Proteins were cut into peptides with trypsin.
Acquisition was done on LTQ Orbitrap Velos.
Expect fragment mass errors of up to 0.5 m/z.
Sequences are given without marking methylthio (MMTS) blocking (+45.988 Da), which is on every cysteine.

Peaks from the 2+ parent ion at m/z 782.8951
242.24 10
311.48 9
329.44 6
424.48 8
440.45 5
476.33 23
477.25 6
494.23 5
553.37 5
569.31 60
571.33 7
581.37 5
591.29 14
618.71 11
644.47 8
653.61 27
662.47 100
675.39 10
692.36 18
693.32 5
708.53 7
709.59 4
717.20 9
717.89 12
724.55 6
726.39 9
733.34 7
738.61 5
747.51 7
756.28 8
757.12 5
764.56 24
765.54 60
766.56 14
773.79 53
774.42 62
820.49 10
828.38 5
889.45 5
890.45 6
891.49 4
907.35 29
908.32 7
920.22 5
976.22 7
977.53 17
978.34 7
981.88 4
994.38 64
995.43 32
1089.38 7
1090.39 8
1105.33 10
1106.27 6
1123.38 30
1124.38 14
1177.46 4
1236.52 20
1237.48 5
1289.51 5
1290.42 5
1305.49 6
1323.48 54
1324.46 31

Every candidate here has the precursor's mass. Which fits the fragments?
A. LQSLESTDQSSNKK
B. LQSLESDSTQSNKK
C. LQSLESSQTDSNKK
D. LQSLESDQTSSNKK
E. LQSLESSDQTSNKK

C.

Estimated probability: 0.99
Fragment annotation:
  242.24 b2
  476.33 y4
  477.25 y4+i
  571.33 b5
  591.29 y5
  618.71 y11^2
  662.47 y12^2
  675.39 y6-17
  692.36 y6
  693.32 y6+i
  717.20 a7 or y13-18^2
  726.39 y13^2
  773.79 prec-18^2
  820.49 y7
  889.45 y8-18
  890.45 y8-17
  891.49 y8-17+i
  907.35 y8
  908.32 y8+i
  994.38 y9
  995.43 y9+i
  1089.38 b10
  1105.33 y10-18
  1106.27 y10-18+i
  1123.38 y10
  1124.38 y10+i
  1236.52 y11
  1237.48 y11+i
  1290.42 b12
  1305.49 y12-18
  1323.48 y12
  1324.46 y12+i